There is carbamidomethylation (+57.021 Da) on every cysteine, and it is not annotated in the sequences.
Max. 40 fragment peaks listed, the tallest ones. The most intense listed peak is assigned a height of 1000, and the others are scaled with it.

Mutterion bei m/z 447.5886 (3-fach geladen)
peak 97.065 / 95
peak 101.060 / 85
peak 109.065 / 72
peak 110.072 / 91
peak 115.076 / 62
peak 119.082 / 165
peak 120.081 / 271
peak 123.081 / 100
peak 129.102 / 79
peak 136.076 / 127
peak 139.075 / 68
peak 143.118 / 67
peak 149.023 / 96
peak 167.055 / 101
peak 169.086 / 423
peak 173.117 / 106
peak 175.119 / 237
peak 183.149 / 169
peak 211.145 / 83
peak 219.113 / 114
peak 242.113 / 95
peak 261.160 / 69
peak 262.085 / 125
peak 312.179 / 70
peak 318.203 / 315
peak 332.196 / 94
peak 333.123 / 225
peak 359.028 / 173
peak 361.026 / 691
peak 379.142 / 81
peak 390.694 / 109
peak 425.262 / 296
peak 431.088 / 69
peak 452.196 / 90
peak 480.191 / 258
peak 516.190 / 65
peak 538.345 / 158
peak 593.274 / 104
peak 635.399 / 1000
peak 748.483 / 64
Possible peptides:
* TCAFIIPILHR (99%)
Monoisotopic mass: 1339.7435 Da
Precursor mass error: +0.4 ppm
Bonds covered: 9 of 10
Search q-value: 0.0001
Observed mass: 1339.744 Da
Matched peaks: 110.072 -> Imm-H; 120.081 -> Imm-F; 175.119 -> y1; 183.149 -> IP-CO internal; 211.145 -> IP internal; 219.113 -> AF internal; 261.160 -> y4-NH3++; 262.085 -> b2; 312.179 -> y2; 318.203 -> y5++; 332.196 -> AFI internal; 333.123 -> b3; 379.142 -> CAF internal; 425.262 -> y3; 452.196 -> a4; 480.191 -> b4; 538.345 -> y4; 593.274 -> b5; 635.399 -> y5; 748.483 -> y6

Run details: The sample is from Giardia lamblia ATCC 50803. The sample: material: trophozoite cells; medium: TYI-S-33; strain: WB-C6; genotype: parental, metronidazole sensitive. The protein sample was treated with trypsin for digestion. Recorded with HCD fragmentation (instrument: Q Exactive Plus).